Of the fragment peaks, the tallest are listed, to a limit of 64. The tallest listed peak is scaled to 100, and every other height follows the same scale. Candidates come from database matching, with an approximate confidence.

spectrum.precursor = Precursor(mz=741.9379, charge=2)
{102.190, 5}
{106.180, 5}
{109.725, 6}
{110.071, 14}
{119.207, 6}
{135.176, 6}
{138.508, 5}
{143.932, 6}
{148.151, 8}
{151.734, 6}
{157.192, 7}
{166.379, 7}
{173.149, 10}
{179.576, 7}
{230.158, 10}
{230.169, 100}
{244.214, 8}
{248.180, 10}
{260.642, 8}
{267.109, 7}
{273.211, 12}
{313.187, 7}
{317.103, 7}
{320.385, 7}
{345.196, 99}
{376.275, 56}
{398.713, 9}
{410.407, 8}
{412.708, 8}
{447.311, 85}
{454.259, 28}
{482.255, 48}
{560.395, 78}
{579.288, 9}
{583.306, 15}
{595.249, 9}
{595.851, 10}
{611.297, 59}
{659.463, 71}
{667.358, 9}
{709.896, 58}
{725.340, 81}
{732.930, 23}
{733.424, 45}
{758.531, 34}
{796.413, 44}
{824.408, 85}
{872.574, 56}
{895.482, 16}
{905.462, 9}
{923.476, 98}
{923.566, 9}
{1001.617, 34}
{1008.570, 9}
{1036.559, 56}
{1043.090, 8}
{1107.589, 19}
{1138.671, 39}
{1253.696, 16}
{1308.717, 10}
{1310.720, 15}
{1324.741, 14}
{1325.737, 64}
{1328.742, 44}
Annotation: 376.275: y1+, 447.311: y2+, 560.395: y3+, 659.463: y4+, 758.531: y5+, 872.574: y6+, 1001.617: y7+, 1138.671: y8+, 345.196: b1+, 482.255: b2+, 611.297: b3+, 725.340: b4+, 824.408: b5+, 412.708: b5++, 923.476: b6+, 1036.559: b7+, 1107.589: b8+, 905.462: b6-H2O+, 454.259: a2+, 583.306: a3+, 796.413: a5+, 895.482: a6+, 1008.570: a7+, 732.930: prec-H2O++, 733.424: prec-NH3++, 267.109: internal HE, 313.187: internal NVV, 110.071: H immonium, 230.169: intact tag
Candidate sequences:
  [TMT6plex]-DHENVVIAK[TMT6plex]	0.99
Elemental formula: C60[13C]8H113N15[15N]2O19
Calculated monoisotopic mass: 1481.8608 Da
Precursor error: +0.3 ppm
Share of listed intensity explained: 75%
Cleavages seen: 8 of 8
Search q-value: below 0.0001
Neutral mass: 1481.861 Da
Residues the ladder does not order: none

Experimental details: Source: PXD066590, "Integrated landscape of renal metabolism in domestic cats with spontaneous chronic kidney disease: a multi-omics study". Biological source: Felis catus. Recorded for this sample: material: kidney cortex. For digestion, trypsin was used. Acquired on Orbitrap Fusion Lumos.